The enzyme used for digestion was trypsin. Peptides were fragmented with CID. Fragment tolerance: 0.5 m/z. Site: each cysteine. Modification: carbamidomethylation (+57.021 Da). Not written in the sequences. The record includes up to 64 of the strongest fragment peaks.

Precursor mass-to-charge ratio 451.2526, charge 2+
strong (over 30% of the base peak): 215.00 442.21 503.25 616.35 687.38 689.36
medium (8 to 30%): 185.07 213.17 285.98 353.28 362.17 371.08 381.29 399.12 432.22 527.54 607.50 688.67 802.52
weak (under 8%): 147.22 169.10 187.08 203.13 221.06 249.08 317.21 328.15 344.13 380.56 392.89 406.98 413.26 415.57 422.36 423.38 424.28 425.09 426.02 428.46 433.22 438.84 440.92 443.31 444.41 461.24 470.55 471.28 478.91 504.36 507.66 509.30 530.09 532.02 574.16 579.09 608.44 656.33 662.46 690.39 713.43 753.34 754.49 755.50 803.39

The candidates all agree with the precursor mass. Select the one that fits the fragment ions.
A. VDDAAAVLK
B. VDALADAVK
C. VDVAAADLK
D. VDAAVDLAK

Pick B, VDALADAVK. Match counts for b and y ions: 6 for A, 14 for B, 7 for C and 8 for D.

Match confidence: 0.99
Matched peaks: 147.22 y1, 317.21 y3, 432.22 y4, 503.25 y5, 616.35 y6, 687.38 y7, 802.52 y8, 215.00 b2, 285.98 b3, 399.12 b4, 656.33 b7, 755.50 b8, 381.29 b4-H2O, 187.08 a2, 442.21 prec-H2O++, 433.22 y4 isotope, 504.36 y5 isotope, 803.39 y8 isotope